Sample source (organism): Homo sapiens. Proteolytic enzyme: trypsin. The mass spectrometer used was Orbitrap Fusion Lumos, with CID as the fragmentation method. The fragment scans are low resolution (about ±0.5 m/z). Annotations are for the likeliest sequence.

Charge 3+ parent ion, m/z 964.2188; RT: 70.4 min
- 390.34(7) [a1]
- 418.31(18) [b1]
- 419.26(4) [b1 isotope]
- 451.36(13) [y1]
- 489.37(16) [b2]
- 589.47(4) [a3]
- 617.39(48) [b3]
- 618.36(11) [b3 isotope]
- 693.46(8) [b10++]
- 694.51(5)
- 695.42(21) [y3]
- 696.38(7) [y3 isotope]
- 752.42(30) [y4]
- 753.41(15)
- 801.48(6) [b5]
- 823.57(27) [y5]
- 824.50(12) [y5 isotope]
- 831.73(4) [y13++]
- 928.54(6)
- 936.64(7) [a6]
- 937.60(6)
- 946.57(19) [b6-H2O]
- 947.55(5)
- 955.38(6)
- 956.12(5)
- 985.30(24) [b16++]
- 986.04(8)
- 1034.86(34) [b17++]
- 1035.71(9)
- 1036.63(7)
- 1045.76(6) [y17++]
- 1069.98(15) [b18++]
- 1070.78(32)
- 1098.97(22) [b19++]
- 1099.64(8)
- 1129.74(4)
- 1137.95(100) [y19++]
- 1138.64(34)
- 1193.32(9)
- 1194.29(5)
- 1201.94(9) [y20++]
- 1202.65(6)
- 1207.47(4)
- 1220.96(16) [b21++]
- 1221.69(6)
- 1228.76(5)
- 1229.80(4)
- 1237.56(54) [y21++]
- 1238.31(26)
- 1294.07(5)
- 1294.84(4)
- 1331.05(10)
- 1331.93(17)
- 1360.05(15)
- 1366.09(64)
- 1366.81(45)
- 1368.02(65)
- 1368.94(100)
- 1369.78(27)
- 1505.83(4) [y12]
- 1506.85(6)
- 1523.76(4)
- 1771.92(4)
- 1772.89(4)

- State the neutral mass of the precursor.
  2889.635 Da; that is (m/z − 1.00728) times 3.

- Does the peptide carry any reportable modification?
  Yes - a TMTpro tag on the N-terminus and a TMTpro tag on K22.

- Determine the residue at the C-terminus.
  K, lysine.

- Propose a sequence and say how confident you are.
  [TMTpro]-IAQPSYPPARPASTLNVAGPFK[TMTpro] (prob. 0.99)

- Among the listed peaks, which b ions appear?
  b1, b2, b3, b5, b10, b16, b17, b18, b19 and b21.

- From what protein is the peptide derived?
  Synaptopodin-2 (SYNPO2, Q9UMS6), residues 808 to 829.

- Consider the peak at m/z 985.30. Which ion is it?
  m/z 985.30: b16++, the first 16 residues (IAQPSYPPARPASTLN), charge 2+.

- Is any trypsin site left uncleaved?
  Missed sites: 0.